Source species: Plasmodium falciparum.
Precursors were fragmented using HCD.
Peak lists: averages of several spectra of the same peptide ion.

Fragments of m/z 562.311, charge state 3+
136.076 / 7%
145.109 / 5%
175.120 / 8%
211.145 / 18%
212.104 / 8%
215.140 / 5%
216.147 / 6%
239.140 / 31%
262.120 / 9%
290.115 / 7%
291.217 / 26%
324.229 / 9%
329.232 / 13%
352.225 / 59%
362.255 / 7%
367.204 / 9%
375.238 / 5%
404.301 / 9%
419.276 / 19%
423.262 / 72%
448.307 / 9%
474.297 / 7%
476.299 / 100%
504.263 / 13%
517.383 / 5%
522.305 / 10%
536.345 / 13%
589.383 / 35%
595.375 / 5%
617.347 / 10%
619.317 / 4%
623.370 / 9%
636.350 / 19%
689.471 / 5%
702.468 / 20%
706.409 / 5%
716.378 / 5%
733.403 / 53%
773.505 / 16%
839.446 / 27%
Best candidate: [+144.1021]-ALFFTDLPNFSLR 99%
Modifications: an iTRAQ 4-plex tag on the N-terminus
Monoisotopic mass: 1683.9106 Da
Peak annotations: 145.109 is tag ion; 175.120 is y1; 211.145 is int. LP; 212.104 is int. PN; 216.147 is b1; 262.120 is int. NF; 329.232 is b2; 367.204 is y6++; 375.238 is y3; 448.307 is a3; 476.299 is b3; 522.305 is y4; 595.375 is a4; 619.317 is y5-NH3; 623.370 is b4; 636.350 is y5; 706.409 is b5-H2O; 716.378 is y6-NH3; 733.403 is y6; 839.446 is b6